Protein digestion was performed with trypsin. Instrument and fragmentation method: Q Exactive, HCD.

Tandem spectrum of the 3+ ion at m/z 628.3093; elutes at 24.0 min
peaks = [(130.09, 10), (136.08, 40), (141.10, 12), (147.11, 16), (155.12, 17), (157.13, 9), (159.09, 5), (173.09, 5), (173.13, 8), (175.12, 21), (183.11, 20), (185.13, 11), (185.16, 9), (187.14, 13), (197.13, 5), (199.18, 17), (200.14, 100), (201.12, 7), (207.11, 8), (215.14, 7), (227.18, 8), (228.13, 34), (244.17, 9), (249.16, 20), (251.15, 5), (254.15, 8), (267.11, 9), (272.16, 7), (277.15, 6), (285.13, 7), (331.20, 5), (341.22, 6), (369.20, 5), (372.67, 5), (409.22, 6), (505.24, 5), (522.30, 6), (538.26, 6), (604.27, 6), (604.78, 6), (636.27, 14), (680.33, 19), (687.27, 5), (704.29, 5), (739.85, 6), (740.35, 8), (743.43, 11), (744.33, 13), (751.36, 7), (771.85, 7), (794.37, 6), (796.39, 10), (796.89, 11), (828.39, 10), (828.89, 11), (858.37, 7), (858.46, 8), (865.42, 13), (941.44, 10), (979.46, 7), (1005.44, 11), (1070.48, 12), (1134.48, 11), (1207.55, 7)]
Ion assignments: 175.12: y1 | 200.14: a2 | 228.13: b2 | 254.15: int IAS-18 | 272.16: int IAS | 341.22: b3 | 369.20: y3 | 372.67: y6^2 | 409.22: int ASLH | 636.27: y10^2 | 680.33: y6-64 | 739.85: y13-64^2 | 740.35: y13-64^2 iso1 | 744.33: y6 | 771.85: y13^2 | 794.37: y7-64 | 796.39: y14-64^2 | 796.89: y14-64^2 iso1 | 828.39: y14^2 | 828.89: y14^2 iso1 | 858.37: y7 | 941.44: y8-64 | 1005.44: y8 | 1070.48: y9-64 | 1134.48: y9 | 1207.55: y10-64
Proposed sequence: NIIASLHEFNPMM[+15.9949]GHR - 0.50 or NIIASLHEFNPM[+15.9949]MGHR - 0.50
Same sequence; the site is what is uncertain.